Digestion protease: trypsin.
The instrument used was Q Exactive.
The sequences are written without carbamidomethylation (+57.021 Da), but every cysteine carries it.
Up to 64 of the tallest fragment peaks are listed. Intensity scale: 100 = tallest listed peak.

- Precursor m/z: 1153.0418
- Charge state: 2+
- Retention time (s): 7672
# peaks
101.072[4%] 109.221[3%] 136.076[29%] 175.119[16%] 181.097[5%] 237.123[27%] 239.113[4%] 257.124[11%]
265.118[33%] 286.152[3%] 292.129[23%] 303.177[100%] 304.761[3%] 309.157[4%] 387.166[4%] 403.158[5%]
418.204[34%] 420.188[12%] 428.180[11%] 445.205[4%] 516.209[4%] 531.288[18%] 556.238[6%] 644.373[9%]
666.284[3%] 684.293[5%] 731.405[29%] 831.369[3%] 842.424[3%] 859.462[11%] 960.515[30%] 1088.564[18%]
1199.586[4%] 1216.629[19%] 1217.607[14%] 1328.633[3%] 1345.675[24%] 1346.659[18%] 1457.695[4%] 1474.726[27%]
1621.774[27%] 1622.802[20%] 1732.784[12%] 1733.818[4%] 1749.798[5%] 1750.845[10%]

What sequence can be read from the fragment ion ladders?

Precursor m/z = 1153.0418, charge = 2+, neutral mass = 2304.069 Da.

Starting from water plus a proton (19.018), the y series reads from the C-terminus:
y1 175.119: +156.101 = R
y2 303.177: +128.058 = Q
y3 418.204: +115.027 = D
y4 531.288: +113.084 = L/I
y5 644.373: +113.085 = L/I
y6 731.405: +87.032 = S
y7 859.462: +128.057 = Q
y8 960.515: +101.053 = T
y9 1088.564: +128.049 = Q
y10 1216.629: +128.065 = Q
y11 1345.675: +129.046 = E
y12 1474.726: +129.051 = E
From: last y ion; to: whole peptide (MH+); difference: 830.35 = a gap, left open

From a start of one proton (1.007), the b ions read from the N-terminal end:
b2 265.118: +264.111 = a gap that fits T + Y (order open)
b3 428.180: +163.062 = Y
b4 556.238: +128.058 = Q
b5 684.293: +128.055 = Q
b6 831.369: +147.076 = F

These steps get as far as <gap 264.111>YQQFEEQQTQSLLDQR, leaving the gaps open. Each L may be isoleucine.

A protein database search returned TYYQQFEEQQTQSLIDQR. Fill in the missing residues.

264.111 = TY (calculated 264.111)
Calculated mass 2304.066 Da; observed 2304.069 Da.

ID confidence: confident, 99%
Fragment assignments:
y2: 303.177
y3: 418.204
b2: 265.118
y8: 960.515
Y immonium: 136.076
y6: 731.405
a2: 237.123
y13: 1621.774
y12: 1474.726
y11: 1345.675
YQ internal: 292.129
y10: 1216.629
y9: 1088.564
y4: 531.288
y1: 175.119
YQQ internal: 420.188
y7: 859.462
b3: 428.180
QQ internal: 257.124
y5: 644.373
b4: 556.238
b5: 684.293
Q immonium: 101.072
y12-NH3: 1457.695
QTQS internal: 445.205
y10-NH3: 1199.586
b5-H2O: 666.284
b6: 831.369
y2-NH3: 286.152
y11-NH3: 1328.633